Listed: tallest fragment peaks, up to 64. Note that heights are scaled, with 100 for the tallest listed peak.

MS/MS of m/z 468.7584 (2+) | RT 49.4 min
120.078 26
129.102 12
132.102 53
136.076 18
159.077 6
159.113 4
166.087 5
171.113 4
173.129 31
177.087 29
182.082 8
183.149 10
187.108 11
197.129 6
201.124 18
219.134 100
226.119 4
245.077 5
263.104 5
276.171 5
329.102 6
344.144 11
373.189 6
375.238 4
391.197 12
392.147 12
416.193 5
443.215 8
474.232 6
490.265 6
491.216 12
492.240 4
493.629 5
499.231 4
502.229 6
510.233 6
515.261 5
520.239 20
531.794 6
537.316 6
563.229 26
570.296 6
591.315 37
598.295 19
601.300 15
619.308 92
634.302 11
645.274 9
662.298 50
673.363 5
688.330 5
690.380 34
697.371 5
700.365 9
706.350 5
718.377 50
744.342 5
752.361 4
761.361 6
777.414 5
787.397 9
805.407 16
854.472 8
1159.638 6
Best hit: KFDEVVSL (very strong)
Mods: none
Theoretical neutral mass: 935.4964 Da
Precursor mass error: +6.2 ppm
Bond coverage: 6 of 7
Source protein: GPI ethanolamine phosphate transferase 1 (PIGN, O95427)
Residues: 413-420
Organism: Homo sapiens
Precursor neutral mass: 935.502 Da
Assignments: 132.102 y1 | 219.134 y2 | 276.171 b2 | 391.197 b3 | 520.239 b4 | 619.308 b5 | 718.377 b6 | 805.407 b7 | 201.124 y2-H2O | 373.189 b3-H2O | 502.229 b4-H2O | 601.300 b5-H2O | 700.365 b6-H2O | 787.397 b7-H2O | 591.315 a5 | 690.380 a6 | 777.414 a7 | 159.113 int. VS-CO | 187.108 int. VS | 245.077 int. DE | 263.104 int. FD | 344.144 int. DEV | 392.147 int. FDE | 443.215 int. DEVV | 491.216 int. FDEV

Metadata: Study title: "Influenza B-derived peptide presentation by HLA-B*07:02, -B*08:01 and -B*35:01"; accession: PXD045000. Species sampled: Homo sapiens. No protease digestion was performed before the peptides were measured. MS instrument: Q Exactive.